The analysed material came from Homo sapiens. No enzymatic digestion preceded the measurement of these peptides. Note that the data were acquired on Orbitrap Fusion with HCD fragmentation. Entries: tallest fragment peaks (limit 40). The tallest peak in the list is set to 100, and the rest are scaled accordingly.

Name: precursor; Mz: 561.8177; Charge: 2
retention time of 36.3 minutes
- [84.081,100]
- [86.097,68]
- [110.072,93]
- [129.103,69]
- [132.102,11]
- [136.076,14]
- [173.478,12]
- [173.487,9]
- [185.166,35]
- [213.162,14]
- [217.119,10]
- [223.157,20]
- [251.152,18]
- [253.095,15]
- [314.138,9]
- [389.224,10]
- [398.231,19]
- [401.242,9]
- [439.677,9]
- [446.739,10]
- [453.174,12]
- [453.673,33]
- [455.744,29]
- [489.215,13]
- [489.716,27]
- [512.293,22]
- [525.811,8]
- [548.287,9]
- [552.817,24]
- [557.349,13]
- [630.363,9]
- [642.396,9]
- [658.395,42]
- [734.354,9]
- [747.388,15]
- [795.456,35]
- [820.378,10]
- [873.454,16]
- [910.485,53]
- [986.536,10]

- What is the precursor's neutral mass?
  (m/z − 1.00728) × 2 = 1121.621 Da.

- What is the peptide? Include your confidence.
    VLDHTRPTAL, very strong

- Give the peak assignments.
  132.102  y1
401.242  y4
557.349  y5
658.395  y6
795.456  y7
398.231  y7²⁺
910.485  y8
455.744  y8²⁺
512.293  y9²⁺
213.162  b2
389.224  y7-H2O²⁺
446.739  y8-H2O²⁺
548.287  b5-H2O
185.166  a2
552.817  precursor-H2O²⁺
253.095  internal DH
86.097  immonium L/I
110.072  immonium H

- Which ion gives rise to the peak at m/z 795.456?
  Peak at m/z 795.456, assigned y7: the last 7 residues (HTRPTAL), charge 1+.